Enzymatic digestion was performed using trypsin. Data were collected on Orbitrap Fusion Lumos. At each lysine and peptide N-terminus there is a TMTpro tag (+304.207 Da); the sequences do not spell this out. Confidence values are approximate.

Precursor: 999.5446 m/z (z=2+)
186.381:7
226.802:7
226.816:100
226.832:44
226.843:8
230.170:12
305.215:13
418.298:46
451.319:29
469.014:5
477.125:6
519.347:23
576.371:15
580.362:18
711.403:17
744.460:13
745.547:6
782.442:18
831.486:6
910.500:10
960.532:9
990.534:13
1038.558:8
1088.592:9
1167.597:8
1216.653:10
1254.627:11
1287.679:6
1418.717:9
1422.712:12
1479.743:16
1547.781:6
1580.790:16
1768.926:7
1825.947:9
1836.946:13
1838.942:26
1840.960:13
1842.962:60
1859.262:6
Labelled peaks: y1 at 451.319, y2 at 580.362, y3 at 711.403, y4 at 782.442, y5 at 910.500, y6 at 1038.558, y7 at 1167.597, y8 at 1254.627, y10 at 1422.712, y11 at 1479.743, y12 at 1580.790, b1 at 418.298, b2 at 519.347, b3 at 576.371, b5 at 744.460, b6 at 831.486, b7 at 960.532, b8 at 1088.592, b9 at 1216.653, b10 at 1287.679, b11 at 1418.717, b12 at 1547.781, precursor-H2O²⁺ at 990.534, whole tag at 305.215
Peptide: LTGPASEQQAMEK, 99%
PTMs: only the fixed ones
Formula: C73[13C]14H146N18[15N]4O28S
Precursor mass error: -0.1 ppm
Matched intensity: 51%
Backbone bonds with an ion: 11 of 12
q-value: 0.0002